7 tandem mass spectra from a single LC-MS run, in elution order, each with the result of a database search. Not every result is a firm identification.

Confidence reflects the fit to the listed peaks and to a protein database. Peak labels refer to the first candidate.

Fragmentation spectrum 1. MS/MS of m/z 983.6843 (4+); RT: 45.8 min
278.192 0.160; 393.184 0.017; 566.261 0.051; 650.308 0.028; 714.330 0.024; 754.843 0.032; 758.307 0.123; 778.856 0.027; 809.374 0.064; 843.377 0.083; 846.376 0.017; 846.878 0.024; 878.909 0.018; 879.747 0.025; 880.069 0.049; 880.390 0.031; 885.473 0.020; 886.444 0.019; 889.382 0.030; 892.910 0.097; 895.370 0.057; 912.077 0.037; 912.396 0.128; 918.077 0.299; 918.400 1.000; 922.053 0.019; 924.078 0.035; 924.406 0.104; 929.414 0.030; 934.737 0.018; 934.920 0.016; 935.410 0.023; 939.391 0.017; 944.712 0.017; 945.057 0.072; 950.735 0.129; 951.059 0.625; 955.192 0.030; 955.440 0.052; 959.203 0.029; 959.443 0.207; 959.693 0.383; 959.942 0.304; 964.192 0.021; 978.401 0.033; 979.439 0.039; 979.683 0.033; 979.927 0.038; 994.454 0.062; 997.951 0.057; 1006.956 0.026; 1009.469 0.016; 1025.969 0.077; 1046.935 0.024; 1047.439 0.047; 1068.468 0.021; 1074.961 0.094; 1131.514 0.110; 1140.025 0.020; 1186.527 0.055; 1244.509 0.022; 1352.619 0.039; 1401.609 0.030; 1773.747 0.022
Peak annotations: 278.192 (y2) | 809.374 (b7) | 994.454 (b9) | 1131.514 (b10) | 566.261 (b10(2+)) | 650.308 (b12(2+)) | 714.330 (b13(2+)) | 778.856 (b14(2+)) | 843.377 (b15(2+)) | 892.910 (b16(2+)) | 959.203 (parent-98(4+)) | 979.439 (parent-17(4+)) | 979.683 (parent-17(4+)+i) | 979.927 (parent-17(4+)+2i)
Top candidate: R(+6)SSEEVDGQHPAQEEVPESPQTSGPEAENR(+6)C(cam)GS(ph)PR(+6) [toss-up]; else R(+6)SSEEVDGQHPAQEEVPES(ph)PQTSGPEAENR(+6)C(cam)GSPR(+6) [long shot]
The doubt is over which residue is modified.

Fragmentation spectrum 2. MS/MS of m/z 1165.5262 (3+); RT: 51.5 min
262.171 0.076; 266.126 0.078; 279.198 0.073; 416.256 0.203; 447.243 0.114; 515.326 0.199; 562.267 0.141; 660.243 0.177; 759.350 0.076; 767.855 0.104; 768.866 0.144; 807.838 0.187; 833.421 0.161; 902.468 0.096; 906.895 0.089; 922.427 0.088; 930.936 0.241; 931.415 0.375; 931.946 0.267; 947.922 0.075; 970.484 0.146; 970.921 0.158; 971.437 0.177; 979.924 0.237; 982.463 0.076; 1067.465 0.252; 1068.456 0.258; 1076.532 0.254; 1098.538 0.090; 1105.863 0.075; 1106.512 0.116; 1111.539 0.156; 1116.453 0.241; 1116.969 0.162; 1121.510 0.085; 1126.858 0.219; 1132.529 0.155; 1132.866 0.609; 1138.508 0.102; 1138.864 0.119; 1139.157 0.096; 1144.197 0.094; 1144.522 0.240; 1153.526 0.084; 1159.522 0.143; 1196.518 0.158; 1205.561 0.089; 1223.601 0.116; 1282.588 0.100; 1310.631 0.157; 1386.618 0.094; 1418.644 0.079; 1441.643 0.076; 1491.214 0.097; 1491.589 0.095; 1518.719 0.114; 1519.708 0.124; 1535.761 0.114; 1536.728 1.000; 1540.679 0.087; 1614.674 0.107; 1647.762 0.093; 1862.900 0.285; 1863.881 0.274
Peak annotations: 279.198 (y2) | 416.256 (y3) | 515.326 (y4) | 902.468 (y8) | 1076.532 (y10) | 1223.601 (y11) | 1310.631 (y12) | 1536.728 (y14) | 768.866 (y14(2+)) | 1862.900 (y17) | 931.946 (y17(2+)) | 982.463 (y18(2+)) | 1106.512 (y20(2+)) | 1282.588 (y23(2+)) | 660.243 (b5) | 1068.456 (b9) | 1196.518 (b10) | 979.924 (b17(2+)) | 262.171 (y2-17) | 1518.719 (y14-18) | 1519.708 (y14-17) | 1647.762 (y15-17) | 447.243 (b4-98) | 562.267 (b5-98) | 833.421 (b8-98) | 970.484 (b9-98) | 1098.538 (b10-98) | 1614.674 (b14-18) | 767.855 (b14-98(2+)) | 807.838 (b14-18(2+)) | 906.895 (b16-18(2+)) | 930.936 (b17-98(2+)) | 970.921 (b17-18(2+)) | 1441.643 (b27-98(2+)) | 1132.866 (parent-98(3+)) | 1144.197 (parent-64(3+)) | 1159.522 (parent-18(3+)) | 266.126 (int. HQ) | 1144.522 (parent-64(3+)+i)
Top candidate: R(+6)TNS(ph)DSALHQSTM(ox)TPTQPESFSSGSQDVHQK(+4) [toss-up]; else R(+6)T(ph)NSDSALHQSTM(ox)TPTQPESFSSGSQDVHQK(+4) [long shot]
The doubt is over which residue is modified.

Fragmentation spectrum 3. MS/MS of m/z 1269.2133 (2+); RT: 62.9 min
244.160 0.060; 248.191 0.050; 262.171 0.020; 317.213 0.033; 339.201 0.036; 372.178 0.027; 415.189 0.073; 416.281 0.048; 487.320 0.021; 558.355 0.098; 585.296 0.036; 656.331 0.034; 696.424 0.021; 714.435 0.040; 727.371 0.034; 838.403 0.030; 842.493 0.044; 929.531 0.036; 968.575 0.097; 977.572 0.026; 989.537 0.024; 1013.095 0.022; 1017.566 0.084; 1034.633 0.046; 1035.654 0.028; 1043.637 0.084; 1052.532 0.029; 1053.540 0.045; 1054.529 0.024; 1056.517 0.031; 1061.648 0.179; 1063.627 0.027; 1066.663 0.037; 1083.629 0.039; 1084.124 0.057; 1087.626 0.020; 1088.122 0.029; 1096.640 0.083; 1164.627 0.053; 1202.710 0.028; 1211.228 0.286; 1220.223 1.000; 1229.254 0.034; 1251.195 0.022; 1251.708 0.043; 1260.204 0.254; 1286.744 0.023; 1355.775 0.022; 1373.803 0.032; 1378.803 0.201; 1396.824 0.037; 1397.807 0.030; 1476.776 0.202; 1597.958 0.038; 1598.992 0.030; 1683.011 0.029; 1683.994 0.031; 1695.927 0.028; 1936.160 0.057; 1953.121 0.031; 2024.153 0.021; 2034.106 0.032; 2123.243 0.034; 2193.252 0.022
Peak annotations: 248.191 (y2) | 415.189 (y3) | 585.296 (y5) | 656.331 (y6) | 727.371 (y7) | 1164.627 (y11) | 1476.776 (y14) | 1695.927 (y16) | 2034.106 (y19) | 1017.566 (y19(2+)) | 1083.629 (y20(2+)) | 372.178 (b3) | 714.435 (b6) | 842.493 (b7) | 929.531 (b8) | 1061.648 (b9) | 1286.744 (b11) | 1373.803 (b12) | 1683.011 (b15) | 1953.121 (b18) | 2024.153 (b19) | 2123.243 (b20) | 317.213 (y3-98) | 416.281 (y4-98) | 487.320 (y5-98) | 558.355 (y6-98) | 838.403 (y8-17) | 1066.663 (y11-98) | 1378.803 (y14-98) | 1597.958 (y16-98) | 1936.160 (y19-98) | 968.575 (y19-98(2+)) | 1034.633 (y20-98(2+)) | 696.424 (b6-18) | 1043.637 (b9-18) | 1355.775 (b12-18) | 1096.640 (b21-98(2+)) | 1220.223 (parent-98(2+)) | 1260.204 (parent-18(2+)) | 244.160 (int. EK(+4)-18) | 262.171 (int. EK(+4)) | 339.201 (int. PIQ) | 1084.124 (y20(2+)+i)
Top candidate: ELEK(+4)PIQSK(+4)PQSPVIQAAAVS(ph)PK(+4) [near certain]
Chemical formula: C109H174[2H]12N29O37P; Calculated mass: 2536.4055 Da

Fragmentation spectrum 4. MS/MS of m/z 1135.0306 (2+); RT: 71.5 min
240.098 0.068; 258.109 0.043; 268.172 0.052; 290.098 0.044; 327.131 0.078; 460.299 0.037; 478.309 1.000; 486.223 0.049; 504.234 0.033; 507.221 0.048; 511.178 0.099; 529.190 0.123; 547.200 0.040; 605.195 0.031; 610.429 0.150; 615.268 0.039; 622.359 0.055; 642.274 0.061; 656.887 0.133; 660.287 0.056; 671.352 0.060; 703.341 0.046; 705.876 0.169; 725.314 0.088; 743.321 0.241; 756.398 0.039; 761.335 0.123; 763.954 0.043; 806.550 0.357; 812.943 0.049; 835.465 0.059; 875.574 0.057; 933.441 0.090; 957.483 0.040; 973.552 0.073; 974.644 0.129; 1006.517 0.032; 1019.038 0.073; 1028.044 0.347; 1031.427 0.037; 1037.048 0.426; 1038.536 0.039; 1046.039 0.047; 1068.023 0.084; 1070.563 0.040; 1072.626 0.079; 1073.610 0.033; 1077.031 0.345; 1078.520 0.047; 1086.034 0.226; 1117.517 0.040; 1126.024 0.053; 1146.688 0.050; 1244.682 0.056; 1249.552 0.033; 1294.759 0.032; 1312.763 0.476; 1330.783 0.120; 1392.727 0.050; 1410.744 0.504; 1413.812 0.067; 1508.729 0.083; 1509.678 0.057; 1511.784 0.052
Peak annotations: 268.172 (y2) | 478.309 (y4) | 610.429 (y5) | 806.550 (y7) | 973.552 (y8) | 1072.626 (y9) | 1244.682 (y11) | 1508.729 (y13) | 258.109 (b2) | 547.200 (b5) | 660.287 (b6) | 761.335 (b7) | 460.299 (y4-18) | 875.574 (y8-98) | 974.644 (y9-98) | 1146.688 (y11-98) | 1410.744 (y13-98) | 705.876 (y13-98(2+)) | 1511.784 (y14-98) | 756.398 (y14-98(2+)) | 812.943 (y15-98(2+)) | 957.483 (y18-98(2+)) | 240.098 (b2-18) | 327.131 (b3-18) | 529.190 (b5-18) | 642.274 (b6-18) | 743.321 (b7-18) | 1086.034 (parent-98(2+)) | 1126.024 (parent-18(2+)) | 290.098 (int. SSD)
Top candidate: EQSSDLTPS(ph)GDVS(ph)PVK(+4)PLSR(+6) [near certain]
Chemical formula: C82[13C]6H145[2H]4N25O40P2; Calculated mass: 2268.0321 Da

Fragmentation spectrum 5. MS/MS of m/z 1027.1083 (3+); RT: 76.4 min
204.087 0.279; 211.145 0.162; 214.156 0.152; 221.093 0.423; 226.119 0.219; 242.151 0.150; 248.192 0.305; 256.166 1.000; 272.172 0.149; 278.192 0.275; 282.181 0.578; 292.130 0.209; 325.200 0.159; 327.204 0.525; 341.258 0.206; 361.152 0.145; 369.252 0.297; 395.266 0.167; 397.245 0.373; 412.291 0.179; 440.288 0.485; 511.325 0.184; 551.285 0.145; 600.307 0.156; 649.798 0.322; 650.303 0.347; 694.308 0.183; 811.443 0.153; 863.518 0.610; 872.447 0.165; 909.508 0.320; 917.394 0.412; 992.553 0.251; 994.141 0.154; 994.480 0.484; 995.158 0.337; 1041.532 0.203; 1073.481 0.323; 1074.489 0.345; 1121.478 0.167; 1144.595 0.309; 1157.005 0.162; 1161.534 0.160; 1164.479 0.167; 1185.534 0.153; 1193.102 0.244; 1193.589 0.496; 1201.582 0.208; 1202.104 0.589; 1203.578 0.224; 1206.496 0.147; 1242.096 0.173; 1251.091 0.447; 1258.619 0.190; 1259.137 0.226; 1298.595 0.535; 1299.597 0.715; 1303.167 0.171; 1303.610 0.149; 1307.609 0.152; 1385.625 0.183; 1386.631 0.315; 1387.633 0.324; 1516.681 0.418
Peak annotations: 248.192 (y2) | 1161.534 (y9) | 1516.681 (y12) | 256.166 (b3) | 369.252 (b4) | 440.288 (b5) | 909.508 (b10-98) | 341.258 (a4) | 412.291 (a5)
Top candidate: LAALALAS(ph)SENSSST(ph)PEEC(cam)EEM(ox)SEK(+4)PK(+4) [long shot]; else LAALALASS(ph)ENSSST(ph)PEEC(cam)EEM(ox)SEK(+4)PK(+4) [long shot]; else LAALALAS(ph)SENSS(ph)STPEEC(cam)EEM(ox)SEK(+4)PK(+4) [long shot]; else LAALALAS(ph)SENS(ph)SSTPEEC(cam)EEM(ox)SEK(+4)PK(+4) [long shot]
The doubt is over which residue is modified.

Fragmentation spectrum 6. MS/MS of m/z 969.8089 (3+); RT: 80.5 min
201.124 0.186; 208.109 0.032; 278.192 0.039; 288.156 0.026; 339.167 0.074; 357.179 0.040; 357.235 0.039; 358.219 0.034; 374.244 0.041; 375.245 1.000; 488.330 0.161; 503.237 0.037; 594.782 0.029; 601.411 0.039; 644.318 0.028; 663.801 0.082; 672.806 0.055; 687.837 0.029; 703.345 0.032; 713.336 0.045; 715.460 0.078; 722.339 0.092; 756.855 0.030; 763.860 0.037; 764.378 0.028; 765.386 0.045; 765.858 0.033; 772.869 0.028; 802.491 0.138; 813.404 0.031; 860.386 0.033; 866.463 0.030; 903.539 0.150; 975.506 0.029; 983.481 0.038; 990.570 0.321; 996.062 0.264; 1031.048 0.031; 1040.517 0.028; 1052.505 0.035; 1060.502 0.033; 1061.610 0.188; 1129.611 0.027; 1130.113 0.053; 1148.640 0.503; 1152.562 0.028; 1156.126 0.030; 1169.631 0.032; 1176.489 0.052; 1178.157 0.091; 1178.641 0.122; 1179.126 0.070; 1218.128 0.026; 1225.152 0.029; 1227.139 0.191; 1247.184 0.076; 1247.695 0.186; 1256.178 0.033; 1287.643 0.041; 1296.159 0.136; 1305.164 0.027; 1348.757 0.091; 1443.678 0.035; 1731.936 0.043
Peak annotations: 278.192 (y2) | 375.245 (y3) | 488.330 (y4) | 601.411 (y5) | 715.460 (y6) | 802.491 (y7) | 903.539 (y8) | 990.570 (y9) | 1061.610 (y10) | 1148.640 (y11) | 1348.757 (y13) | 1731.936 (y18) | 996.062 (y20(2+)) | 1227.139 (y24(2+)) | 201.124 (b2) | 288.156 (b3) | 1176.489 (b10) | 357.235 (y3-18) | 358.219 (y3-17) | 1178.157 (y24-98(2+)) | 1218.128 (y24-18(2+)) | 1305.164 (y26-98(2+)) | 357.179 (b4-98) | 722.339 (int. PPTS(ph)PR(+6))
Top candidate: TVSS(ph)PPTS(ph)PR(+6)PGSAATVSASTSNIIPPR(+6) [very likely]; else TVSS(ph)PPT(ph)SPR(+6)PGSAATVSASTSNIIPPR(+6) [long shot]
The doubt is over which residue is modified.
Chemical formula: C104[13C]12H197N35O47P2; Calculated mass: 2906.3979 Da

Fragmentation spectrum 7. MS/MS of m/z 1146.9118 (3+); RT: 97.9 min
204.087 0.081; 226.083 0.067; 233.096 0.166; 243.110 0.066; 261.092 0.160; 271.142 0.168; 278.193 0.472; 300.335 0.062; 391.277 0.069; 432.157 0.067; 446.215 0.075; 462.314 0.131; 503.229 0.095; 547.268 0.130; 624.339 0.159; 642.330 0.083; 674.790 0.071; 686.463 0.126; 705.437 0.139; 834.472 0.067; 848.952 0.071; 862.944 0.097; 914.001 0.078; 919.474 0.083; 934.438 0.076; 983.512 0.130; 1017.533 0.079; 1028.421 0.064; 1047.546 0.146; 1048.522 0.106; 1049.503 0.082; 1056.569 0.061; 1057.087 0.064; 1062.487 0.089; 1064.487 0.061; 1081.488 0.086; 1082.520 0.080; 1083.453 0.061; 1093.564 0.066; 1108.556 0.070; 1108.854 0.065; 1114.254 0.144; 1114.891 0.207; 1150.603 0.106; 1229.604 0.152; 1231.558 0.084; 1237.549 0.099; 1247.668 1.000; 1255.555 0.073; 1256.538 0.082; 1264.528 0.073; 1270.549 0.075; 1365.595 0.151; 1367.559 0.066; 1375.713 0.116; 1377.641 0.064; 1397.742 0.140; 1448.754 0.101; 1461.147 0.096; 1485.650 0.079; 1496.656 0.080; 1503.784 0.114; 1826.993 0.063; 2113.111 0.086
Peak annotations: 462.314 (y4) | 1150.603 (y10) | 1247.668 (y11) | 624.339 (y11(2+)) | 1375.713 (y12) | 1503.784 (y13) | 1826.993 (y16) | 914.001 (y16(2+)) | 1056.569 (y19(2+)) | 1397.742 (y25(2+)) | 446.215 (b5-98) | 547.268 (b6-98) | 1082.520 (b11-98) | 1229.604 (b12-98) | 862.944 (b17-98(2+)) | 919.474 (b18-98(2+)) | 983.512 (b19-98(2+)) | 1047.546 (b20-98(2+)) | 1114.254 (parent-98(3+))
Top candidate: AS(ph)PHATPSTLHFPTSPIIQQPGPYFSHPAIR(+6) [likely]; else ASPHAT(ph)PSTLHFPTSPIIQQPGPYFSHPAIR(+6) [long shot]
The doubt is over which residue is modified.

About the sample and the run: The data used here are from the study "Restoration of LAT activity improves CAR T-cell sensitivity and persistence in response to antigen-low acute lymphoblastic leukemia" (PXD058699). The material is from Homo sapiens. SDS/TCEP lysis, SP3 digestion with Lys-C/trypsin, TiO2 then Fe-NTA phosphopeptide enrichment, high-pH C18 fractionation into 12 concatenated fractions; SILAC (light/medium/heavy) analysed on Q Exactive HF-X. Conditions of this sample: strain: Jurkat (CD22BBz CAR clone) co-incubated with NALM6; material: cells; time: 15 min co-incubation; extract: phosphopeptides (TiO2 and Fe-NTA enrichment); fraction: high pH fraction 11. Proteins were digested with trypsin. Instrument: Q Exactive HF-X (fragmentation by HCD).